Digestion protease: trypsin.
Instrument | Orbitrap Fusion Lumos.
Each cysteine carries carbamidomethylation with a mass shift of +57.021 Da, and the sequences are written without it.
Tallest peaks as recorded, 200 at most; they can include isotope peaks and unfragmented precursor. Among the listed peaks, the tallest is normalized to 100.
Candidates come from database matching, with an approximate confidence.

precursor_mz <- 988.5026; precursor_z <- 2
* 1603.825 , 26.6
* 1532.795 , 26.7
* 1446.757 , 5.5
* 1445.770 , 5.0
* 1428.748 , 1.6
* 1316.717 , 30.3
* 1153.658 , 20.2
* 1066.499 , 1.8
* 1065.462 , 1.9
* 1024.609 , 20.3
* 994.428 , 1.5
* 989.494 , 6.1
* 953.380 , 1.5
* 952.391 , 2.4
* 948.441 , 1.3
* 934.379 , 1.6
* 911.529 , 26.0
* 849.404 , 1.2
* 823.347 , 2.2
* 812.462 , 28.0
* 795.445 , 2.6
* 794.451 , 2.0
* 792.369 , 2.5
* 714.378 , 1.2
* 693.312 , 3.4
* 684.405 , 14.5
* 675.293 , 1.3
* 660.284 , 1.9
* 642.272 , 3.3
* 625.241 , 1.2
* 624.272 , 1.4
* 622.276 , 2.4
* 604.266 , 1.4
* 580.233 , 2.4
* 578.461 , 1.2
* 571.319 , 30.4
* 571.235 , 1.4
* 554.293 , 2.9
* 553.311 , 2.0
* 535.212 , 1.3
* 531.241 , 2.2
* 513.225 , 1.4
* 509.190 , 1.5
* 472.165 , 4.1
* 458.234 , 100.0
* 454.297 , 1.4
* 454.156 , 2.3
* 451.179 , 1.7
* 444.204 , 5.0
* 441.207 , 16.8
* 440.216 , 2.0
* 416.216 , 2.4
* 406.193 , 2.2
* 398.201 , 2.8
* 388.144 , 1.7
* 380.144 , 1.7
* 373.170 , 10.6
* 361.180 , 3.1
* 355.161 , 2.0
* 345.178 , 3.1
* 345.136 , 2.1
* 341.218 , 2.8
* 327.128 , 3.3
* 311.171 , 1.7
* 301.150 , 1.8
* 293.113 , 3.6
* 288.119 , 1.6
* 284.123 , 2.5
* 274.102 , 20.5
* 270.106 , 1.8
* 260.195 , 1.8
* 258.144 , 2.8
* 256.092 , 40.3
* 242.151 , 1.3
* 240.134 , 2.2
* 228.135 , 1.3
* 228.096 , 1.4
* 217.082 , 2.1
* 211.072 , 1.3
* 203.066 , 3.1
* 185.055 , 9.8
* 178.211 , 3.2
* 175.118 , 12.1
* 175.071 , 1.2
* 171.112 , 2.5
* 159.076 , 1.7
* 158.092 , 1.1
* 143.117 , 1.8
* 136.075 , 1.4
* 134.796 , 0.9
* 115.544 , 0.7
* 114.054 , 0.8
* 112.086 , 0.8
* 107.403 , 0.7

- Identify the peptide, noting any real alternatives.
  DSAVASEYELVQLLPGER [secure, 99%]

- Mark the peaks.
  112.086: imm R-NH3
136.075: imm Y
143.117: int AV-CO
158.092: y1-NH3
159.076: int SA
171.112: int AV
175.071: a2
175.118: y1
185.055: b2-H2O
203.066: b2
217.082: int SE
228.135: int VQ
240.134: int SAV-H2O
242.151: int QL
256.092: b3-H2O
258.144: int SAV
270.106: int ASE-H2O
274.102: b3
284.123: int PGE
288.119: int ASE
293.113: int EY
341.218: int LVQ
345.178: a4
355.161: b4-H2O
361.180: y3
373.170: b4
380.144: int SEY
406.193: int YEL
416.216: a5
440.216: y4-H2O
441.207: y4-NH3
444.204: b5
451.179: int ASEY
458.234: y4
509.190: int SEYE
513.225: b6-H2O
531.241: b6
553.311: y5-H2O
554.293: y5-NH3
571.319: y5
642.272: b7-H2O
660.284: b7
684.405: y6
714.378: y12-H2O^2
794.451: y7-H2O
795.445: y7-NH3
812.462: y7
823.347: b8
911.529: y8
934.379: b9-H2O
952.391: b9
1024.609: y9
1065.462: b10
1153.658: y10
1316.717: y11
1428.748: y12-NH3
1445.770: y12
1532.795: y13
1603.825: y14

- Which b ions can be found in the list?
  b2, b3, b4, b5, b6, b7, b8, b9 and b10.

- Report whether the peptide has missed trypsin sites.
  Missed sites: 0.

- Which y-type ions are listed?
  y1, y3, y4, y5, y6, y7, y8, y9, y10, y11, y12, y13 and y14.

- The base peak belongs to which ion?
  m/z 458.234: y4, the last 4 residues (PGER), charge 1+.